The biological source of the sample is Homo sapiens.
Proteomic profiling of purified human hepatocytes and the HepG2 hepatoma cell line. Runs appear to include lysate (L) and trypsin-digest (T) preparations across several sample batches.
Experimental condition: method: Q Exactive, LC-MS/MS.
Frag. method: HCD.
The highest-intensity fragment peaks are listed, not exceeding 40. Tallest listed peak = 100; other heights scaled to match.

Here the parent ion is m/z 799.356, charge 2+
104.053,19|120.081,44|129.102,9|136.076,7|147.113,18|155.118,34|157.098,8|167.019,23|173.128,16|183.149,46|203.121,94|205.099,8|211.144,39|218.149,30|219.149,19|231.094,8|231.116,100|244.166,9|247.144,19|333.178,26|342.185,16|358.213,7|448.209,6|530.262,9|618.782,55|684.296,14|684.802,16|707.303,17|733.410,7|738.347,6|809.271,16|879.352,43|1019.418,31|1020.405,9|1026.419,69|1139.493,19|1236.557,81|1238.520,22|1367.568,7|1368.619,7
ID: VMMPLFGDQMDN(+0.98)AK
Reliability: 0.99
Mods: deamidation on N12; Chemical formula: C68H108N16O22S3; Monoisotopic mass: 1596.6986 Da; Matched intensity: 74%; Neutral mass: 1596.697 Da
Fragment ions: 147.11 y(1) +K | 218.15 y(2) +A | 333.18 y(3) +N(+0.98) | 448.21 y(4) +D | 707.30 y(6) +QM | 879.35 y(8) +GD | 1026.42 y(9) +F | 1236.56 y(11) +PL | 618.78 y(11)++ | 684.30 y(12)++ +M | 231.12 b(2) +VM | 129.10 y(1)-H2O | 203.12 a(2) | 183.15 int(PL-CO) | 205.10 int(FG) | 211.14 int(PL) | 342.19 int(MPL) | 358.21 int(PLF) | 530.26 int(PLFGD) | 104.05 M immonium | 120.08 F immonium | 684.80 y(12)++ iso1